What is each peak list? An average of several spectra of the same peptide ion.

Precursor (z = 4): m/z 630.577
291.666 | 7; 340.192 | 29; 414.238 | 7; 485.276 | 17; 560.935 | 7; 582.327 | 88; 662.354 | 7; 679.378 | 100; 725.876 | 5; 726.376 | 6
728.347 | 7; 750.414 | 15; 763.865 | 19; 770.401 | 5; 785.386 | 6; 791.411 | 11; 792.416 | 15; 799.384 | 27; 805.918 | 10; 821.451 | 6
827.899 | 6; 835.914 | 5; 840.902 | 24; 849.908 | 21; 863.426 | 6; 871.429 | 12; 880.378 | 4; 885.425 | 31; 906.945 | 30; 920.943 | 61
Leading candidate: DDGPRPGQGPPRPGAAATAAPPAAAPR
Posterior probability: 0.90
PTMs: none
Molecular formula: C107H171N37O34
Calculated mass: 2518.2789 Da
Share of listed intensity explained: 79%
Backbone bonds with an ion: 10 of 26
Peak annotations:
291.666 | 7 "y6++"; 340.192 | 29 "y7++"; 414.238 | 7 "y4"; 485.276 | 17 "y5"; 560.935 | 7 "unknown"; 582.327 | 88 "y6"; 662.354 | 7 "y7-NH3"; 679.378 | 100 "y7"; 725.876 | 5 "unknown"; 726.376 | 6 "unknown"
728.347 | 7 "b15++"; 750.414 | 15 "y8"; 763.865 | 19 "b16++"; 770.401 | 5 "unknown"; 785.386 | 6 "unknown"; 791.411 | 11 "unknown"; 792.416 | 15 "unknown"; 799.384 | 27 "b17++"; 805.918 | 10 "unknown"; 821.451 | 6 "y9"
827.899 | 6 "unknown"; 835.914 | 5 "unknown"; 840.902 | 24 "b18-H2O++"; 849.908 | 21 "b18++"; 863.426 | 6 "unknown"; 871.429 | 12 "unknown"; 880.378 | 4 "b9"; 885.425 | 31 "b19++"; 906.945 | 30 "unknown"; 920.943 | 61 "b20++"

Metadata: The sample analysed here came from Zea mays. Fragmentation | CID.